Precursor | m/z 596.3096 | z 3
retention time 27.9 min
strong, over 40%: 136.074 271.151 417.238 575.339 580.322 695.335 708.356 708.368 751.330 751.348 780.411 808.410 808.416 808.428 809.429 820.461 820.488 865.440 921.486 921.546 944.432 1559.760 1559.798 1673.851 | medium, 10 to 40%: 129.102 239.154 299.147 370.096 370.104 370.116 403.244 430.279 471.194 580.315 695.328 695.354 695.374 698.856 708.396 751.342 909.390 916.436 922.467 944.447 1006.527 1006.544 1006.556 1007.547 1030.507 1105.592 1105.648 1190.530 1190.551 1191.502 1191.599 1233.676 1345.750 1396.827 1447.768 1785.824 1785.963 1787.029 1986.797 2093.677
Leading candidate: INYYQVADFKDALAR
Posterior probability: 99%
Modified residues: none
Molecular formula: C82H123N21O24
Precursor mass error: +1.1 ppm
Matched intensity: 18%
Backbone bonds with an ion: 8 of 14
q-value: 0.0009
Protein: Ribonuclease T2 (RNASET2, O00584)
Position in protein: 160-174
Taxon: Homo sapiens
Stretches of unproven order: A7-D8, F9-D11, A12-R15
Ion assignments: 1673.851 = y14, 1559.798 = y13, 136.074 = imm. Y, 820.461 = y7, 780.411 = y13^2+, 1233.676 = y11, 698.856 = y12^2+, 1006.527 = y9, 430.279 = y4, 1007.547 = y9 13C, 1105.592 = y10

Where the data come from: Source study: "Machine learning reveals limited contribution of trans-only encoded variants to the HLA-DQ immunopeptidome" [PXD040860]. Biological source: Homo sapiens. Recorded for this sample: run type: fraction series; strain: IHW09063; material: HLA-homozygous B lymphoblastoid cells; medium: RPMI with 15% fetal bovine serum and sodium pyruvate; extract: HLA-DQ-bound peptides (SPVL3 antibody affinity eluate); fraction: RP-HPLC fraction 23. The peptides were not produced by a protease digestion step. Instrument: TripleTOF 5600.